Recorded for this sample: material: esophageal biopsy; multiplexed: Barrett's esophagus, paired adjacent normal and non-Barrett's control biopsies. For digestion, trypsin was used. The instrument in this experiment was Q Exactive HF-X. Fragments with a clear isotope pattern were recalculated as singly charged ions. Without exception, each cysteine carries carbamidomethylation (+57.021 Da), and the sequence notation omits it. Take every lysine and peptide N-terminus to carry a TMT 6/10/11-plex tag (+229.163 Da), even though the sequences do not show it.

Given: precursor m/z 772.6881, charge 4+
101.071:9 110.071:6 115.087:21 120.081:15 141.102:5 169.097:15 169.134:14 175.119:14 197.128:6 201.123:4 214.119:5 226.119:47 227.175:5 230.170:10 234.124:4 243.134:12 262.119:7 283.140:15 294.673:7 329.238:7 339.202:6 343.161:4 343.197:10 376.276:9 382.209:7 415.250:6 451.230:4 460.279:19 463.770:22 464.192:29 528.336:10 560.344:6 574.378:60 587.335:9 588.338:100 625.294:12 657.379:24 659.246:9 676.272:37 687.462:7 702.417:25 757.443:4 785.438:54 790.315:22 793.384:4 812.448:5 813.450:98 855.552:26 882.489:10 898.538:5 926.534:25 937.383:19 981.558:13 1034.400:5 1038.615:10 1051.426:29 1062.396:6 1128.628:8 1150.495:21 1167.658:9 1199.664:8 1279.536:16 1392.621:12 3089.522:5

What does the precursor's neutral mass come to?
M = (m/z − 1.00728) × 4 = 3086.723 Da.

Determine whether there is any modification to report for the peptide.
None.

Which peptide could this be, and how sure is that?
1) GQLEQPVFAPAPGQVQDIQPALPTK	0.99

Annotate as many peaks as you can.
101.07: imm Q, 120.08: imm F, 226.12: internal APG, 230.17: intact tag, 283.14: internal PGQ, 339.20: internal IQP, 343.16: internal VQD, 376.28: y1, 382.21: internal PGQV, 415.25: b2, 451.23: internal PAPGQ, 528.34: b3, 574.38: y3, 625.29: internal PGQVQD, 657.38: b4, 687.46: y4, 757.44: a5, 785.44: b5, 855.55: y6, 882.49: b6, 981.56: b7, 1128.63: b8, 1199.66: b9

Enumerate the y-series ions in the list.
y1, y3, y4 and y6.

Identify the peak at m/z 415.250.
That's b2 at m/z 415.250, in other words the first 2 residues (GQ), charge 1+.